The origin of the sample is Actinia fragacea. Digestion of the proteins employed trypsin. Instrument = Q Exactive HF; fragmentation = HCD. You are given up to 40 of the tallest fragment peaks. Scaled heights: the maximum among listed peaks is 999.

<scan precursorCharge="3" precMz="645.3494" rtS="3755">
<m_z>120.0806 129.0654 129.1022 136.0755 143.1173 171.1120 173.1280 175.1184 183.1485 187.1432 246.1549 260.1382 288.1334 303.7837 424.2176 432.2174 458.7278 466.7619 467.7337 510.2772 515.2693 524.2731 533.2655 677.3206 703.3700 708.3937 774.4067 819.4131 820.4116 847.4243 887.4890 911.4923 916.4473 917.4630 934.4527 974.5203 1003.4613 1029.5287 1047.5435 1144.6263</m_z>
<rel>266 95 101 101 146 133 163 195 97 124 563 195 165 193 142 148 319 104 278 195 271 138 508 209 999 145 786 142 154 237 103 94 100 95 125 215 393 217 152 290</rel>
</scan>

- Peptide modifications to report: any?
  Negative.

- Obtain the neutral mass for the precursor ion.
  (m/z − 1.00728) × 3 = 1933.026 Da.

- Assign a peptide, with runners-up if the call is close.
  LPVDDHIGISIAGLTADAR
Confidence in the match: firm, 99%
Not ruled out: n/a

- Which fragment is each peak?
  y(7)	703.3700
y(8)	774.4067
y(2)	246.1549
y(5)	533.2655
y(12)	1144.6263
b(10)-18^2+	515.2693
b(8)	847.4243
b(10)-18	1029.5287
y(10)	974.5203
b(6)	677.3206
y(1)	175.1184
b(10)	1047.5435
y(4)	432.2174
int IG-28	143.1173
b(8)^2+	424.2176
b(10)^2+	524.2731
int IG	171.1120
y(9)	887.4890
a(2)	183.1485
int AG	129.0654